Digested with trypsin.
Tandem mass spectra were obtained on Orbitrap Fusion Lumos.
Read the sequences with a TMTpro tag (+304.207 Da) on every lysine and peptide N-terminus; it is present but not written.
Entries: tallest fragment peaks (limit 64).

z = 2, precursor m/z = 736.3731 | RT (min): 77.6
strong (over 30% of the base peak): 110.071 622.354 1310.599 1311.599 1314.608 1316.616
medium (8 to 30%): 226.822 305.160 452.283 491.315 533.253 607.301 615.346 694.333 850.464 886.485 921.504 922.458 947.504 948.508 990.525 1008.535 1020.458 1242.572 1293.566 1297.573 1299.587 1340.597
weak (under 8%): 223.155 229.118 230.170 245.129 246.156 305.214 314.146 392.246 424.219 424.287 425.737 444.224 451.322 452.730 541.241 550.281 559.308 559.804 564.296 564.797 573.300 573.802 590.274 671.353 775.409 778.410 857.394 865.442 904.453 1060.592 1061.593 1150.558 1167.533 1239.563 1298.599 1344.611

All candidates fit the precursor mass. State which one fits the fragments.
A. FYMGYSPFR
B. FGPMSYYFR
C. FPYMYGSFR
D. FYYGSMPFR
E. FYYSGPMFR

Which one? E, FYYSGPMFR. The matched b and y ions number 5 for A, 3 for B, 3 for C, 9 for D and 11 for E.

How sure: confident, 99%
Fragment assignments:
y2-NH3: 305.160
cleaved tag: 305.214
a1: 424.287
b1: 452.283
y4-NH3: 533.253
y4: 550.281
y5-NH3: 590.274
y5: 607.301
b2: 615.346
y6: 694.333
b3: 778.410
y7: 857.394
b4: 865.442
b5-H2O: 904.453
b5: 922.458
y8: 1020.458
b7: 1150.558